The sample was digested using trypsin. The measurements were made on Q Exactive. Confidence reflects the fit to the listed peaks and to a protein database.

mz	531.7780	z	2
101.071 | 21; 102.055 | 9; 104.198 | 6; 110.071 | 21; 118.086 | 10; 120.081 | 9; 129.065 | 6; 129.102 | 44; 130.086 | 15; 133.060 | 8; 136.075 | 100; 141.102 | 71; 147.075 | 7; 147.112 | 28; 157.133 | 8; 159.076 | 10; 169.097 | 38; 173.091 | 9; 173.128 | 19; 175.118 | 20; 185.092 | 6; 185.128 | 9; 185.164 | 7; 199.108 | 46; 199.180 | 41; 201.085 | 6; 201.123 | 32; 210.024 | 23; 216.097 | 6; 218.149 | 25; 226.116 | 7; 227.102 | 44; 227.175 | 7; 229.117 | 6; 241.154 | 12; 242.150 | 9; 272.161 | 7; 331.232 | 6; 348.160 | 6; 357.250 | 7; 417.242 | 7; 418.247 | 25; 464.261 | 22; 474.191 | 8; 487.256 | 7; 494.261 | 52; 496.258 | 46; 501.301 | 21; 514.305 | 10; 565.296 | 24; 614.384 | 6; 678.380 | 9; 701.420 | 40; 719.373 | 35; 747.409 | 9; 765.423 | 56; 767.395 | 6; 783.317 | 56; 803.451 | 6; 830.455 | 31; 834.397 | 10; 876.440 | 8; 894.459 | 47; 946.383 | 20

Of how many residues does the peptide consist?
Length: 10 residues.

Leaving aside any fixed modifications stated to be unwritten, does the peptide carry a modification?
Yes. To be listed: oxidation on M7.

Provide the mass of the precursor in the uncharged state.
Using (m/z − 1.00728) × 2, the mass is 1061.541 Da.

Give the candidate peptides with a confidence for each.
APESISM[Oxidation]LAK, probability 99%

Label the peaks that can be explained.
y1 147.112 | y2 218.149 | y3 331.232 | y5 565.296 | y6 678.380 | y7 765.423 | y8 894.459 | y9(2+) 496.258 | b2 169.097 | y1-H2O 129.102 | y1-NH3 130.086 | y2-NH3 201.123 | y5-CH4SO 501.301 | y6-CH4SO 614.384 | y7-CH4SO 701.420 | y7-H2O 747.409 | y8-CH4SO 830.455 | y8-H2O 876.440 | y9-CH4SO(2+) 464.261 | y9-H2O(2+) 487.256 | a2 141.102 | ISM[Oxidation] internal 348.160 | imm. E 102.055

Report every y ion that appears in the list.
y1, y2, y3, y5, y6, y7, y8 and y9.

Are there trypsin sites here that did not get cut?
No, none.